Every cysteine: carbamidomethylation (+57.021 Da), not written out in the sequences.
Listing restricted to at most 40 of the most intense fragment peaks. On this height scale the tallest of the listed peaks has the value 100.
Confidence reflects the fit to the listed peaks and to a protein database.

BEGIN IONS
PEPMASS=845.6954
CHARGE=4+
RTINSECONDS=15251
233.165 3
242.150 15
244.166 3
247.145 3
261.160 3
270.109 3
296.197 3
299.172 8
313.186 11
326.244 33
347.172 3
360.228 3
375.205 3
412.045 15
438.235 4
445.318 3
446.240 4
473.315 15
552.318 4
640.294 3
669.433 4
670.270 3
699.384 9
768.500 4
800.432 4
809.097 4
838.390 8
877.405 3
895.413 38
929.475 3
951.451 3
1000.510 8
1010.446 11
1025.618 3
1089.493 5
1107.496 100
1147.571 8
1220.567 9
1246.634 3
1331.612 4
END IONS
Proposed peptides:
* VLIFPVVQQFTEAFVQALQIPDGPTSDSGFK as its M+1 isotope 35%
* VLIFPVVQQ[Deamidated]FTEAFVQALQIPDGPTSDSGFK 20%
* VLIFPVVQ[Deamidated]QFTEAFVQALQIPDGPTSDSGFK 20%
* VLIFPVVQQFTEAFVQ[Deamidated]ALQIPDGPTSDSGFK 5%
* other 20%
Observed mass: 3378.752 Da (M+1 peak)
Peak annotations for the leading candidate:
mz,ion
438.235,y4
640.294,y6
838.390,y8
895.413,y9
1010.446,y10
1107.496,y11
326.244,b3
473.315,b4
669.433,b6
768.500,b7
877.405,y9-H2O
1089.493,y11-H2O
1331.612,y13-NH3
445.318,a4
233.165,internal-IF-CO
242.150,internal-LQ
247.145,internal-FV
261.160,internal-IF
270.109,internal-PDG
296.197,internal-PVV
299.172,internal-VQA
313.186,internal-QAL
375.205,internal-FVQ
446.240,internal-AFVQ
699.384,internal-PVVQQF

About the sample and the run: Sampled organism(s): Homo sapiens. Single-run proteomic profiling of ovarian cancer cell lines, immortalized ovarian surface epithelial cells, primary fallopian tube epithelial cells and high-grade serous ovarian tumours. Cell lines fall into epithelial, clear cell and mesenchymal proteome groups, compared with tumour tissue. Enzyme: trypsin. Peptide fragmentation: HCD.